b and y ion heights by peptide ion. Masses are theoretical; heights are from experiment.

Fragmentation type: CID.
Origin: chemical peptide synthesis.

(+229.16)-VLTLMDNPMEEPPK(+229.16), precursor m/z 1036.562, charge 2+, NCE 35
329.2386 [3.0] <b1>
376.2757 [24.0] <y1>
442.3227 [4.0] <b2>
473.3285 [8.0] <y2>
543.3704 [6.0] <b3>
570.3813 [46.0] <y3>
643.3184 [2.0] <y9 2+>
656.4544 [9.0] <b4>
699.4238 [6.0] <y4>
765.3807 [1.0] <y11 2+>
787.4949 [6.0] <b5>
828.4664 [5.0] <y5>
872.4466 [2.0] <y13 2+>
902.5219 [100.0] <b6>
959.5070 [7.0] <y6>
1016.5648 [22.0] <b7>
1056.5597 [14.0] <y7>
1113.6176 [3.0] <b8>
1170.6027 [20.0] <y8>
1244.6581 [4.0] <b9>
1285.6295 [4.0] <y9>
1373.7007 [10.0] <b10>
1416.6700 [4.0] <y10>
1502.7432 [36.0] <b11>
1529.7542 [3.0] <y11>
1599.7960 [1.0] <b12>
1630.8018 [2.0] <y12>
1696.8488 [2.0] <b13>
1743.8859 [2.0] <y13>

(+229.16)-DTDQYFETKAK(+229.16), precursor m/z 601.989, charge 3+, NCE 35
288.2076 [5.0] <y3 2+>
338.7314 [11.0] <y4 2+>
345.1971 [6.0] <b1>
376.2757 [40.0] <y1>
403.2527 [3.0] <y5 2+>
446.2448 [7.0] <b2>
447.3128 [100.0] <y2>
476.7869 [8.0] <y6 2+>
558.3185 [16.0] <y7 2+>
561.2718 [26.0] <b3>
575.4078 [33.0] <y3>
622.3478 [11.0] <y8 2+>
676.4555 [23.0] <y4>
679.3273 [2.0] <b9 2+>
679.8613 [2.0] <y9 2+>
689.3303 [28.0] <b4>
714.8459 [13.0] <b10 2+>
730.3851 [7.0] <y10 2+>
805.4981 [12.0] <y5>
852.3937 [40.0] <b5>
952.5665 [4.0] <y6>
999.4621 [14.0] <b6>
1128.5046 [19.0] <b7>
1229.5524 [10.0] <b8>

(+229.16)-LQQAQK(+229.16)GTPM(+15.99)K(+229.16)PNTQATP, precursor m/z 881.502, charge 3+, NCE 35
471.3128 [8.3] <b2>
578.3661 [33.3] <b6 2+>
599.3714 [16.7] <b3>
606.8769 [25.0] <b7 2+>
657.4007 [100.0] <b8 2+>
665.3553 [8.3] <y10 2+>
670.4086 [16.7] <b4>
728.3574 [16.7] <y7>
779.4448 [33.3] <b10 2+>
798.4671 [16.7] <b5>
958.0737 [58.3] <b11 2+>
1063.6216 [25.0] <b13 2+>
1086.5959 [16.7] <y16 2+>
1114.1454 [8.3] <b14 2+>
1150.6252 [25.0] <y17 2+>
1155.7250 [8.3] <b6>
1178.1747 [16.7] <b15 2+>
1212.7465 [25.0] <b7>
1213.6932 [16.7] <b16 2+>
1313.7942 [16.7] <b8>
1329.7034 [25.0] <y10>